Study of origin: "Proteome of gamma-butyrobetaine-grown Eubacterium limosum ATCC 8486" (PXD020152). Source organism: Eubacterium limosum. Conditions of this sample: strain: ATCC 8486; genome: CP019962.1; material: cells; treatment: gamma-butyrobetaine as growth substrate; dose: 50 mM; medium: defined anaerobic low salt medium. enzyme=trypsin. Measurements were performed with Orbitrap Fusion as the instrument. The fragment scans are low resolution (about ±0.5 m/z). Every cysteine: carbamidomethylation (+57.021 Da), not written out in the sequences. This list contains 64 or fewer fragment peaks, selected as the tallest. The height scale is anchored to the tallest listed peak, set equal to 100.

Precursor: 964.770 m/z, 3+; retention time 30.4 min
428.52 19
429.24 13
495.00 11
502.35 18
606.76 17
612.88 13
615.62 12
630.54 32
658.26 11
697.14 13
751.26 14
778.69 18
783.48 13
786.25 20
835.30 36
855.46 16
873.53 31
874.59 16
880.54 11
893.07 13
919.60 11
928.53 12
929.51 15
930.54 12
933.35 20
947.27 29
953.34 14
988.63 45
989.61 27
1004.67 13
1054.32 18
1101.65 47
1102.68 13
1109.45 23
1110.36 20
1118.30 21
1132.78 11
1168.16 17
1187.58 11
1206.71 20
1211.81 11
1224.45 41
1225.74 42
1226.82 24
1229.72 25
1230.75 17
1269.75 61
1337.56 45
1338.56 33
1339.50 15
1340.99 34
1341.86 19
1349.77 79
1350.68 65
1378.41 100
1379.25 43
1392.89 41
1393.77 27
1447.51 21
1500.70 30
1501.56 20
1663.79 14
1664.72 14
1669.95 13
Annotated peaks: 495.00 (y8^2) | 502.35 (y4) | 612.88 (b10^2) | 615.62 (y10^2) | 630.54 (y5) | 658.26 (b6) | 697.14 (y11^2) | 751.26 (b12^2) | 778.69 (y12^2) | 786.25 (b7) | 835.30 (y13^2) | 873.53 (y7) | 874.59 (y7 iso1) | 953.34 (b15^2) | 988.63 (y8) | 989.61 (y8 iso1) | 1054.32 (y16^2) | 1101.65 (y9) | 1102.68 (y9 iso1) | 1109.45 (b9) | 1110.36 (b9 iso1) | 1118.30 (y17^2) | 1211.81 (y10-18) | 1224.45 (b10) | 1229.72 (y10) | 1230.75 (y10 iso1) | 1269.75 (y20^2) | 1337.56 (b11) | 1338.56 (b11 iso1) | 1349.77 (y21^2) | 1378.41 (y22^2) | 1392.89 (y11) | 1393.77 (y11 iso1) | 1500.70 (b12) | 1501.56 (b12 iso1) | 1663.79 (b13) | 1664.72 (b13 iso1)
Sequence: HGCSSEQCYDLYYQLDQDKLTIR
Confidence in the match: 99%
Chemical formula: C123H186N34O43S2 | Matched intensity: 65% | Measured neutral mass: 2891.288 Da | Residues whose order the peaks leave open: S4-E6, C8-Y9, Q17-D18, L20-R23